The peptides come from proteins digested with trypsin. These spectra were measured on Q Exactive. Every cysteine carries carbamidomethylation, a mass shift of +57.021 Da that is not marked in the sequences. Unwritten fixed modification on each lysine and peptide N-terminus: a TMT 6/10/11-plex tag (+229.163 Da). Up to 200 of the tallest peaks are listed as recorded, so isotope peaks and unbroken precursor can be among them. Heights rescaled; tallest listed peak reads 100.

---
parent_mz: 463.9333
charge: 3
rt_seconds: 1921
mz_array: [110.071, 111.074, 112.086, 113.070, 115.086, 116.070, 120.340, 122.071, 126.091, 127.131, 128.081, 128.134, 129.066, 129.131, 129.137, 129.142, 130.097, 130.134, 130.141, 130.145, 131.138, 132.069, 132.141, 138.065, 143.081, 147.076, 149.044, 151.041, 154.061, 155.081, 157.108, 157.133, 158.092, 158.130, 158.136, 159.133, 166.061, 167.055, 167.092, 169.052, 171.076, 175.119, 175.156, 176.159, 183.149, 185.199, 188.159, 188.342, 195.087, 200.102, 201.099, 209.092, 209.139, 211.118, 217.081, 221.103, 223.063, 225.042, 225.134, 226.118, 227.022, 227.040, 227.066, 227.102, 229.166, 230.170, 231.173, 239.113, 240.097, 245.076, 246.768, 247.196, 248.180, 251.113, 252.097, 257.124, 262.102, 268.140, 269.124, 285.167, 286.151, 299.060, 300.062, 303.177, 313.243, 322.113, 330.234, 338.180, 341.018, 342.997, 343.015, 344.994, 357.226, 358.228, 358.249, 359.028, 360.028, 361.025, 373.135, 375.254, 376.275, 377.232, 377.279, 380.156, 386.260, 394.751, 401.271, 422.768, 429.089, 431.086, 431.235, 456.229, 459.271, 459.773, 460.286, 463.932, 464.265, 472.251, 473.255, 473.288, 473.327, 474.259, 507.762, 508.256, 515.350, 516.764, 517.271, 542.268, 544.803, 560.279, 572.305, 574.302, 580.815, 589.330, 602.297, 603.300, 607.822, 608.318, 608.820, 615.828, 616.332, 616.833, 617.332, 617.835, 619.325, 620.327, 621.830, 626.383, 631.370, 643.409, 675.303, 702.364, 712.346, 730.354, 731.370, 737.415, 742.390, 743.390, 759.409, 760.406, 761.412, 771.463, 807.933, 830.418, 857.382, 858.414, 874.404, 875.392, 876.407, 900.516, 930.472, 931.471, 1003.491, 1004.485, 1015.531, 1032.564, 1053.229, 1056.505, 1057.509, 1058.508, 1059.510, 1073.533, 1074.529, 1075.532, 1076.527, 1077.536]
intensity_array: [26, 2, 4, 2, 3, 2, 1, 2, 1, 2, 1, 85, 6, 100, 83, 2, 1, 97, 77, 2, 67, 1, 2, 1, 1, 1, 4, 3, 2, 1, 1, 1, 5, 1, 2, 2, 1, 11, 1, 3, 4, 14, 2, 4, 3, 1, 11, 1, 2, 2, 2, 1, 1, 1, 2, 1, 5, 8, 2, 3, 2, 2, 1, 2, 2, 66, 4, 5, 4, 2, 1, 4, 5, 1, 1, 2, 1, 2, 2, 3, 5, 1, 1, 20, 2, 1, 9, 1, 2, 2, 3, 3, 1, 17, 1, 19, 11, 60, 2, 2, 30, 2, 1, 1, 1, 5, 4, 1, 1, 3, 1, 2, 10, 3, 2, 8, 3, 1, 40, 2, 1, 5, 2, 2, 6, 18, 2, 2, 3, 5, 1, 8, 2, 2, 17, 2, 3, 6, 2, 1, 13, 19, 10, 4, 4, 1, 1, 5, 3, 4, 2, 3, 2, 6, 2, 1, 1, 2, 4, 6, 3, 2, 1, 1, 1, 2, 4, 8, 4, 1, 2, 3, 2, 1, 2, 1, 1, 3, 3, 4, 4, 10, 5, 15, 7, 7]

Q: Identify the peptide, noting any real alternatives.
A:
- QDEQQRK, very high

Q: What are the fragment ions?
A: tag reporter = 129.131, tag reporter = 130.134, tag reporter = 128.134, tag reporter = 129.137, tag reporter = 130.141, tag reporter = 131.138, tag ion = 230.170, b2 = 473.255, y1 = 376.275, b1 = 358.228, b3 = 602.297, y5²⁺ = 459.271, a1 = 330.234, a3 = 574.302, prec³⁺ = 463.932, y2-NH3 = 515.350, b4 = 730.354, b2+i = 474.259, y4²⁺ = 394.751, Imm-R-NH3 = 112.086, y3-NH3 = 643.409, tag ion+i = 231.173, prec³⁺+i = 464.265, a4 = 702.364, y5²⁺+i = 459.773, b2-NH3 = 456.229, y6-NH3 = 1015.531, tag reporter = 127.131, tag reporter = 130.145, b6²⁺ = 507.762, tag reporter = 129.142, b3+i = 603.300, int. DEQ = 373.135, b5 = 858.414, int. EQQR = 542.268, b4-H2O = 712.346, y4-NH3 = 771.463, tag reporter+i = 132.141, y1+i = 377.279, a5 = 830.418, y6 = 1032.564, y5-NH3 = 900.516